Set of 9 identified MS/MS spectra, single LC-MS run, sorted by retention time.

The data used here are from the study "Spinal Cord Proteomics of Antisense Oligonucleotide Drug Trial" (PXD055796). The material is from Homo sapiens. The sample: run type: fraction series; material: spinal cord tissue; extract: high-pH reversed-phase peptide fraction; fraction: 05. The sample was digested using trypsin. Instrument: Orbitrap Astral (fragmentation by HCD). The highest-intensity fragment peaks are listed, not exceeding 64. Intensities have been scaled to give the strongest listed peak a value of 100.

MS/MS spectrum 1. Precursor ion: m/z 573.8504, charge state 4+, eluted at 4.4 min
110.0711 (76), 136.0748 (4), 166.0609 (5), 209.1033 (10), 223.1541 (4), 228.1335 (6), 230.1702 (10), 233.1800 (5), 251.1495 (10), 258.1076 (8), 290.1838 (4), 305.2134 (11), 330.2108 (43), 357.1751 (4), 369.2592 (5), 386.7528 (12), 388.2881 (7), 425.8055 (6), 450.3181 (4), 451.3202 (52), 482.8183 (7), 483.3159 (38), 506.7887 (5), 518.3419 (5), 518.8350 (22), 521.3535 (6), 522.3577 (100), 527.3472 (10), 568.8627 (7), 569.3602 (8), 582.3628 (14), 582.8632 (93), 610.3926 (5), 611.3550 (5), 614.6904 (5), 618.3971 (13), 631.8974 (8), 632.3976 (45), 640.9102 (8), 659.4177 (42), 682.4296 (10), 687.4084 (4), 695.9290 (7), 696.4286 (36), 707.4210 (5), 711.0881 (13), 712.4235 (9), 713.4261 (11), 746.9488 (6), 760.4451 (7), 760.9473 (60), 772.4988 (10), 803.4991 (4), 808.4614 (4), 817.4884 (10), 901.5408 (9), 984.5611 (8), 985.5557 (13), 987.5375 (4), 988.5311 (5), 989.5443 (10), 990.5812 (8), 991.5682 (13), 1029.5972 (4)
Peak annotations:
| m/z | ion |
|---|---|
| 451.32 | y1 |
| 522.36 | y2 |
| 659.42 | y3 |
| 330.21 | y3 2+ |
| 772.50 | y4 |
| 386.75 | y4 2+ |
| 901.54 | y5 |
| 1029.60 | y6 |
| 369.26 | b1 2+ |
| 425.81 | b2 2+ |
| 483.32 | b3 2+ |
| 518.84 | b4 2+ |
| 582.86 | b5 2+ |
| 632.40 | b6 2+ |
| 696.43 | b7 2+ |
| 760.95 | b8 2+ |
| 817.49 | b9 2+ |
| 614.69 | b11 3+ |
| 506.79 | y6-NH3 2+ |
| 209.10 | internal HA |
| 223.15 | internal LH-CO |
| 228.13 | internal QV |
| 251.15 | internal LH |
| 258.11 | internal QE |
| 357.18 | internal VQE |
| 110.07 | immonium H |
| 305.21 | whole tag |
Proposed sequence: [TMTpro]-K[TMTpro]LDAQVQELHAK[TMTpro]
Posterior probability: 99%
Other possibilities: n/a
Precursor mass error: -2.5 ppm | Protein match: Myosin-10 (MYH10, P35580) | Neutral mass: 2291.372 Da | Order not fixed by the main ion series: none

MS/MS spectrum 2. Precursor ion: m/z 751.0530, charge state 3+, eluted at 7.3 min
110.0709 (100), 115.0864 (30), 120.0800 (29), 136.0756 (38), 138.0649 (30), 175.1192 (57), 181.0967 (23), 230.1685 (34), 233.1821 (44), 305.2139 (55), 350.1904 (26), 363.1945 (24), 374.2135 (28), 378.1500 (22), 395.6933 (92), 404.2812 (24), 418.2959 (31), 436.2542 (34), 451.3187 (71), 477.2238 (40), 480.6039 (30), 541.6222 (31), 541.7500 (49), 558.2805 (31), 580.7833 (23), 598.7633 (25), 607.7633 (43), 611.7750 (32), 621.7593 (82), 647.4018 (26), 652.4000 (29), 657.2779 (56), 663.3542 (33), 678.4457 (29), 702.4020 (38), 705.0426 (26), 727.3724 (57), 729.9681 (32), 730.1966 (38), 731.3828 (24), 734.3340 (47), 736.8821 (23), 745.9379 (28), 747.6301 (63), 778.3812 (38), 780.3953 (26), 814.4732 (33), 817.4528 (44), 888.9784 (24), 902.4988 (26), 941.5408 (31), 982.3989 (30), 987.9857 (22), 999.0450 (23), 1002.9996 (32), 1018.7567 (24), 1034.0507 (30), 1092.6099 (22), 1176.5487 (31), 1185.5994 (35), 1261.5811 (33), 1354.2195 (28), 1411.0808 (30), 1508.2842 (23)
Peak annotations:
| m/z | ion |
|---|---|
| 451.32 | y1 |
| 678.45 | y4 |
| 731.38 | y10 2+ |
| 395.69 | b4 2+ |
| 477.22 | b5 2+ |
| 541.75 | b6 2+ |
| 621.76 | b7 2+ |
| 657.28 | b8 2+ |
| 110.07 | immonium H |
| 120.08 | immonium F |
| 136.08 | immonium Y |
| 305.21 | whole tag |
Proposed sequence: [TMTpro]-TC[Carbamidomethyl]SHYEC[Carbamidomethyl]AFLGGLK[TMTpro]
Posterior probability: 98%
Other possibilities: n/a
Precursor mass error: -2.3 ppm | Protein match: Ecto-ADP-ribosyltransferase 3 (ART3, Q13508) | Neutral mass: 2250.137 Da | Order not fixed by the main ion series: T1-H4, F9-L10, G11-L13

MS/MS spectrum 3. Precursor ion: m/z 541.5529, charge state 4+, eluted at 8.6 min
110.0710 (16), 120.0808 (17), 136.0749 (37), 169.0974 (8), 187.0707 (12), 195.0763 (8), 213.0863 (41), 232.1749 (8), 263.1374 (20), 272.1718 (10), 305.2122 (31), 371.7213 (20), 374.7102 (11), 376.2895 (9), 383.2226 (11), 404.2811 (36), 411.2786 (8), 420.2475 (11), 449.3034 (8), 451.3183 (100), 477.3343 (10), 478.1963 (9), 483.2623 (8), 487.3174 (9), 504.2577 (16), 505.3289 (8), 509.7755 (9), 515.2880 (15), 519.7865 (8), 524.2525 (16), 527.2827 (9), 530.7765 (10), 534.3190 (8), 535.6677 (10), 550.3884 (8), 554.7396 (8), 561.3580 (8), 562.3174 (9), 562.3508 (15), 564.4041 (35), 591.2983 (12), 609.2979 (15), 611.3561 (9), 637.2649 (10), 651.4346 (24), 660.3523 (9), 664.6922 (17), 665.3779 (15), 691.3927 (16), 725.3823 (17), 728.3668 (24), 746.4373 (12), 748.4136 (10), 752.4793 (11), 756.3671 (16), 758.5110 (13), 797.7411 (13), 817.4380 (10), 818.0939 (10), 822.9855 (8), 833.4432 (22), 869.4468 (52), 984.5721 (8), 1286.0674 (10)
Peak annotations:
| m/z | ion |
|---|---|
| 451.32 | y1 |
| 564.40 | y2 |
| 651.43 | y3 |
| 752.48 | y4 |
| 404.28 | b1 |
| 505.33 | b2 |
| 562.35 | b3 |
| 691.39 | b4 |
| 748.41 | b5 |
| 487.32 | b2-H2O |
| 376.29 | a1 |
| 477.33 | a2 |
| 136.07 | immonium Y |
| 305.21 | whole tag |
Proposed sequence: [TMTpro]-VTGEGC[Carbamidomethyl]VYLQTSLK[TMTpro]
Posterior probability: 99%
Other possibilities: n/a
Precursor mass error: -3.6 ppm | Neutral mass: 2162.182 Da | Order not fixed by the main ion series: C6-Q10

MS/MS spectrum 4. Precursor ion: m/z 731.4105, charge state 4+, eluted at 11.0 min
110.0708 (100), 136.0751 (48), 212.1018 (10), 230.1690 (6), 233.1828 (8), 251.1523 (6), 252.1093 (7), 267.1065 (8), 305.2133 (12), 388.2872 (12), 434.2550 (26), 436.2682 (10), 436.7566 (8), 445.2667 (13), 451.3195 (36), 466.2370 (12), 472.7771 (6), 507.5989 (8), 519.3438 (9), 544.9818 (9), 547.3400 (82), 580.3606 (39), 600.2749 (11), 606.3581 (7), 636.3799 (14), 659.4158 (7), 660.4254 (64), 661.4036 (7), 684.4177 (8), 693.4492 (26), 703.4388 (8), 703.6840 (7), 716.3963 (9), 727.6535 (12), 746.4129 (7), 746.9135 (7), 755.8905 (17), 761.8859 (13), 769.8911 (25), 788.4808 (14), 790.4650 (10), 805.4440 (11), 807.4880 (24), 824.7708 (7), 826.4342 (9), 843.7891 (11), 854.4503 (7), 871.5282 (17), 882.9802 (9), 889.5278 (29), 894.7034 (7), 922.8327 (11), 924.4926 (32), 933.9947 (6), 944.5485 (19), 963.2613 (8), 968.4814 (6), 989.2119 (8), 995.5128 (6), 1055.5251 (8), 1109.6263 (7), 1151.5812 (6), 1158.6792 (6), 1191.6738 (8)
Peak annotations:
| m/z | ion |
|---|---|
| 451.32 | y1 |
| 580.36 | y2 |
| 693.45 | y3 |
| 807.49 | y4 |
| 944.55 | y5 |
| 472.78 | y5 2+ |
| 1158.68 | y7 |
| 636.38 | y8 2+ |
| 434.26 | b1 |
| 547.34 | b2 |
| 660.43 | b3 |
| 788.48 | b4 |
| 889.53 | b5 |
| 1109.63 | b7 |
| 769.89 | b10 2+ |
| 826.43 | b11 2+ |
| 882.98 | b12 2+ |
| 824.77 | b18 3+ |
| 790.47 | y4-NH3 |
| 684.42 | y9-NH3 2+ |
| 871.53 | b5-H2O |
| 924.49 | b13-H2O 2+ |
| 519.34 | a2 |
| 252.11 | internal HN |
| 267.11 | internal EH |
| 466.24 | internal TLHN |
| 110.07 | immonium H |
| 136.08 | immonium Y |
| 305.21 | whole tag |
Proposed sequence: [TMTpro]-EILQTYGYEHILTLHNLEK[TMTpro]
Posterior probability: 99%
Other possibilities: n/a
Precursor mass error: -0.6 ppm | Protein match: Vacuolar protein sorting-associated protein 33A (VPS33A, Q96AX1) | Neutral mass: 2921.613 Da | Order not fixed by the main ion series: Y6-G7, Y8-H10, T13-L14

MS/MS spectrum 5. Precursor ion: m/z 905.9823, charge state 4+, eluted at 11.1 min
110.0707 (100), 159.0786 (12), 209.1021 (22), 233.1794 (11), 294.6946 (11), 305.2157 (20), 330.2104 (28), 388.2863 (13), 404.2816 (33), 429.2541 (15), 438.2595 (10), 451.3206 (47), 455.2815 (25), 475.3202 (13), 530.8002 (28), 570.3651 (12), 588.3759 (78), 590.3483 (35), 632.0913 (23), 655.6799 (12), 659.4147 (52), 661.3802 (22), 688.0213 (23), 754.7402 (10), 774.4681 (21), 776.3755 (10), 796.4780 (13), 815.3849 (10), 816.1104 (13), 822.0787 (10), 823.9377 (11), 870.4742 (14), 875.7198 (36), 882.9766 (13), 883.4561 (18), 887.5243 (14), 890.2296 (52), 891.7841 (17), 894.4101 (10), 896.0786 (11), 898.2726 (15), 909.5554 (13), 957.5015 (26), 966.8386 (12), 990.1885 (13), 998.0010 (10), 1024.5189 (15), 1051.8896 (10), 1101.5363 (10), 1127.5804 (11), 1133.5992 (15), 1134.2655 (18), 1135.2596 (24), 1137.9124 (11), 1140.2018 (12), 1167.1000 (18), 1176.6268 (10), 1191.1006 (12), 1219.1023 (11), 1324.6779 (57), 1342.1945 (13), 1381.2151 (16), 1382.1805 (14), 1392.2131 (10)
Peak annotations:
| m/z | ion |
|---|---|
| 451.32 | y1 |
| 588.38 | y2 |
| 294.69 | y2 2+ |
| 659.41 | y3 |
| 330.21 | y3 2+ |
| 796.48 | y4 |
| 909.56 | y5 |
| 455.28 | y5 2+ |
| 1127.58 | y18 2+ |
| 404.28 | b1 |
| 475.32 | b2 |
| 590.35 | b3 |
| 661.38 | b4 |
| 774.47 | b5 |
| 570.37 | y2-H2O |
| 110.07 | immonium H |
| 305.22 | whole tag |
Proposed sequence: [TMTpro]-VADALTNAVAHVDDM[Oxidation]PNALSALSDLHAHK[TMTpro]
Posterior probability: 90%
Other possibilities: n/a
Precursor mass error: +2.4 ppm | Protein match: Hemoglobin subunit alpha (HBA1, P69905) | Neutral mass: 3619.900 Da | Order not fixed by the main ion series: T6-H11, V12-D24

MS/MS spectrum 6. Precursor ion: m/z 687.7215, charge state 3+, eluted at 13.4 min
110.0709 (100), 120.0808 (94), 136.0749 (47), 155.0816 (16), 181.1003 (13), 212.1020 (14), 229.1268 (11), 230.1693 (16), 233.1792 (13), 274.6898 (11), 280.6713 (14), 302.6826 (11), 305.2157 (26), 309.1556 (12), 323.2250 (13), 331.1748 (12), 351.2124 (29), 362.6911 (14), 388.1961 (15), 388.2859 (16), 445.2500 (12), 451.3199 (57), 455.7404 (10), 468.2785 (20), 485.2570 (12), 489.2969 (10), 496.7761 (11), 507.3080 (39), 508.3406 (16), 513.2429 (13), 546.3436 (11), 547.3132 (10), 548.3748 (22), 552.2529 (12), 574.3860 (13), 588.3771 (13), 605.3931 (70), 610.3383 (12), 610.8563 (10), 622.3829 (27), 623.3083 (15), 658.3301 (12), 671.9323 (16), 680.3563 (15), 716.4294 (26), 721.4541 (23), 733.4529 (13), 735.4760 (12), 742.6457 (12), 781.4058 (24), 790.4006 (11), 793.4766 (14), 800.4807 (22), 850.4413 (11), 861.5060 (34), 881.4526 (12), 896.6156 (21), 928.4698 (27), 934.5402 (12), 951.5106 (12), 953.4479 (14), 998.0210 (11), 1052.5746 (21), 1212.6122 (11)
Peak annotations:
| m/z | ion |
|---|---|
| 451.32 | y1 |
| 508.34 | y2 |
| 622.38 | y3 |
| 721.45 | y4 |
| 468.28 | b1 |
| 680.36 | b3 |
| 781.41 | b4 |
| 928.47 | b5 |
| 547.31 | b2-H2O |
| 120.08 | immonium F |
| 136.07 | immonium Y |
| 305.22 | whole tag |
Proposed sequence: [TMTpro]-YPDTFLEGIVNGK[TMTpro]
Posterior probability: 99%
Other possibilities: n/a
Precursor mass error: -0.6 ppm | Protein match: BTB/POZ domain-containing protein KCTD4 (KCTD4, Q8WVF5) | Neutral mass: 2060.143 Da | Order not fixed by the main ion series: P2-D3, L6-I9

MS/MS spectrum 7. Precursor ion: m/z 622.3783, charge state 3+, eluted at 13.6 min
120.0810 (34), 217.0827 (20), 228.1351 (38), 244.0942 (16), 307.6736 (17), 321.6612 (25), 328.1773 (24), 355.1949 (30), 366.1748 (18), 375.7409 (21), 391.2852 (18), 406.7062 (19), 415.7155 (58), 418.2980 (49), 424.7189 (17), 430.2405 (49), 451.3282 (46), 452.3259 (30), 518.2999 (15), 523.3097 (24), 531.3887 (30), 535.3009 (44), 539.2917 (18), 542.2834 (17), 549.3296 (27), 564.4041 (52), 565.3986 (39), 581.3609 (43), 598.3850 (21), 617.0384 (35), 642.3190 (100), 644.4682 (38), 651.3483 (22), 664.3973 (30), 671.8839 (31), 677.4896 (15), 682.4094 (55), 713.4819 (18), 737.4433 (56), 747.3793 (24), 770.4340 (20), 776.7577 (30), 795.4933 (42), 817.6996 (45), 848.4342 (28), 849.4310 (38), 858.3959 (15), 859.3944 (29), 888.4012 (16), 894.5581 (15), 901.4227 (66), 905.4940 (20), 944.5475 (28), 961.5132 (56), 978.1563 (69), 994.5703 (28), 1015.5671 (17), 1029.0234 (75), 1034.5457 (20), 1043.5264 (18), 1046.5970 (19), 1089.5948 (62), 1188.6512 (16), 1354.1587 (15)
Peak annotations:
| m/z | ion |
|---|---|
| 451.33 | y1 |
| 564.40 | y2 |
| 677.49 | y3 |
| 535.30 | b2 |
| 747.38 | b4 |
| 848.43 | b5 |
| 961.51 | b6 |
| 1188.65 | b8 |
Proposed sequence: [TMTpro]-ETPDTLLNILK[TMTpro]
Posterior probability: 90%
Other possibilities: n/a
Precursor mass error: -1.9 ppm | Protein match: Serine/threonine-protein kinase Nek3 (NEK3, P51956) | Neutral mass: 1864.113 Da | Order not fixed by the main ion series: E1-T2, P3-D4, L7-N8
Another precursor seems to contribute: [TMTpro]-LYTLVLTDPDAPSR/3 at m/z 622.35, with y4 430.24, b2 581.36, y6 642.32, b3 682.41, b4 795.49, y8 858.40, b5 894.56

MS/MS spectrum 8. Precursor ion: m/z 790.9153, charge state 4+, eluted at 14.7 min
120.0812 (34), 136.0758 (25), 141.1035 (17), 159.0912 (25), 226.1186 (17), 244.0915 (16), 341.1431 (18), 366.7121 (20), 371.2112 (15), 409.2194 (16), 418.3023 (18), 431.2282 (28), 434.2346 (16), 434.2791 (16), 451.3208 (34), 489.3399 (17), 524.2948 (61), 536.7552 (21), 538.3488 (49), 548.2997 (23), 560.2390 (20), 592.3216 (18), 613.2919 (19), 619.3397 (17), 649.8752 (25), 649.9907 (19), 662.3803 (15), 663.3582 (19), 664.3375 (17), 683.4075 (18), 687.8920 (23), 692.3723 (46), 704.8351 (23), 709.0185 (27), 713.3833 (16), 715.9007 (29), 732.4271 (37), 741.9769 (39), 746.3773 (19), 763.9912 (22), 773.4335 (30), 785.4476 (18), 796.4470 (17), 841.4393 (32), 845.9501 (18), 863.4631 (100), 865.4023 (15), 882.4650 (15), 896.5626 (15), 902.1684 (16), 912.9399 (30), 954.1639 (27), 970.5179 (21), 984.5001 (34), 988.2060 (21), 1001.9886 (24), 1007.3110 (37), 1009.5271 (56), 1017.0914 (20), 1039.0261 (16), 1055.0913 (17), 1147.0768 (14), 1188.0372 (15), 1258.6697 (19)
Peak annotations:
| m/z | ion |
|---|---|
| 451.32 | y1 |
| 538.35 | y2 |
| 841.44 | y5 |
| 1009.53 | y7 |
| 970.52 | y15 2+ |
| 619.34 | b3 |
| 732.43 | b4 |
| 863.46 | b5 |
| 226.12 | internal PAG |
| 244.09 | internal AGD |
| 136.08 | immonium Y |
Proposed sequence: [TMTpro]-QEGLMIASSLLNEGYLQPAGDMSK[TMTpro]
Posterior probability: 90%
Other possibilities: n/a
Precursor mass error: -3.8 ppm | Protein match: Pleckstrin (PLEK, P08567) | Neutral mass: 3159.632 Da | Order not fixed by the main ion series: Q1-G3, I6-S9, L10-Q17, P18-A19, G20-M22

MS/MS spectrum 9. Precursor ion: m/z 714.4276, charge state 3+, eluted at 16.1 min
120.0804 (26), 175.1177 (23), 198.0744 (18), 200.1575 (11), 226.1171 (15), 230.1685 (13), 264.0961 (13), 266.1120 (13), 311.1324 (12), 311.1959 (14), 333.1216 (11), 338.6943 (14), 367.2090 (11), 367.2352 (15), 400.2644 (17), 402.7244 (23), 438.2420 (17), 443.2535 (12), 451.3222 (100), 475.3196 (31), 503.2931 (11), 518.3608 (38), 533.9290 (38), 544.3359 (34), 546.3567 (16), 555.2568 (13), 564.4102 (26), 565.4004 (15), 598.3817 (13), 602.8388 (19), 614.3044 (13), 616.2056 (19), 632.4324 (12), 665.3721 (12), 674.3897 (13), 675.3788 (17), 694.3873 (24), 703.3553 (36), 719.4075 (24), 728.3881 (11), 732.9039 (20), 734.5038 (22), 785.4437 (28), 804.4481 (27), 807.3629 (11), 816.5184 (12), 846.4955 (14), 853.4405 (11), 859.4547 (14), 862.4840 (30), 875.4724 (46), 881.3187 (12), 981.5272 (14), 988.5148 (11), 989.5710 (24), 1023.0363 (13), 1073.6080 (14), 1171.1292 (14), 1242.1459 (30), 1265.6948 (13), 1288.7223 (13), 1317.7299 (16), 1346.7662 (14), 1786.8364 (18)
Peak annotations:
| m/z | ion |
|---|---|
| 451.32 | y1 |
| 564.41 | y2 |
| 804.45 | b4 |
| 875.47 | b5 |
| 1317.73 | b9-H2O |
| 120.08 | immonium F |
Proposed sequence: [TMTpro]-ELEQAIFSLELLK[TMTpro]
Posterior probability: 90%
Other possibilities: n/a
Precursor mass error: -1.4 ppm | Protein match: Unconventional myosin-IXa (MYO9A, B2RTY4) | Neutral mass: 2140.261 Da | Order not fixed by the main ion series: E1-Q4, I6-L11